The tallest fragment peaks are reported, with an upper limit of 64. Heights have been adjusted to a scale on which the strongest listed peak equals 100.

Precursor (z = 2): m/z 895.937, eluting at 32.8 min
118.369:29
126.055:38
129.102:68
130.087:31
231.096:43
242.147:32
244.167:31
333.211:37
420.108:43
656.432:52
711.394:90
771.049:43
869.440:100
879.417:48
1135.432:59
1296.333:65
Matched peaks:
- 333.21: y3
- 656.43: y6
- 1135.43: b11
- 129.10: y1-H2O
- 130.09: y1-NH3
Suggested sequence: KDDSTSDDAAEPLLSVK
Conf.: 60%

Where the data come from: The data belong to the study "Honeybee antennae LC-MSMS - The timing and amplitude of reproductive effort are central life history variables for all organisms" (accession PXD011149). Species of origin: Apis mellifera. The sample was digested using trypsin. Mass spectrometer used: Q Exactive.